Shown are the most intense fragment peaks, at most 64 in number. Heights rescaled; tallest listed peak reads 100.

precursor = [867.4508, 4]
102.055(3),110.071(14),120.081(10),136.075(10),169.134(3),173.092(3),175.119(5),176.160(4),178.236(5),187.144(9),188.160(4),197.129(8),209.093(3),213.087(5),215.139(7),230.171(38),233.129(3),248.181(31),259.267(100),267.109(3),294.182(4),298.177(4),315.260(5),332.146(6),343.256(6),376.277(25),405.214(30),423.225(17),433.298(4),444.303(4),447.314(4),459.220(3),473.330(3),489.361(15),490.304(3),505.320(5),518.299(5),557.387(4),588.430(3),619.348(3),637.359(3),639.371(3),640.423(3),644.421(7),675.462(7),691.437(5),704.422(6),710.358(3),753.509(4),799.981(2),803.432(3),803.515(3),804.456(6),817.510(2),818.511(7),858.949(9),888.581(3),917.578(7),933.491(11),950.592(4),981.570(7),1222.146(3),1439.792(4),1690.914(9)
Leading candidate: (+229.16)-LTLSC(+57.02)EM(+15.99)TINSQGQVTEHEIFQSVIK(+229.16) [90%]
Molecular formula: C144[13C]8H250N36[15N]2O49S2
Monoisotopic mass: 3465.7889 Da
Error: -4.3 ppm
Matched intensity: 31%
Organism: Bacillus subtilis
Order not shown by the fragments: M7-I20
Assigned peaks: 102.055 = immonium E; 110.071 = immonium H; 120.081 = immonium F; 230.171 = tag ion; 315.260 = a1; 343.256 = b1; 376.277 = y1; 444.303 = b2; 489.361 = y2; 557.387 = b3; 588.430 = y3; 644.421 = b4; 675.462 = y4; 803.515 = y5; 804.456 = b5; 933.491 = b6; 950.592 = y6

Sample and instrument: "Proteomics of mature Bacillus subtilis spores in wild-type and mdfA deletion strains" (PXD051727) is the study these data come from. The biological material was derived from Bacillus subtilis PY79. The protease here was trypsin. Instrument: Orbitrap Fusion.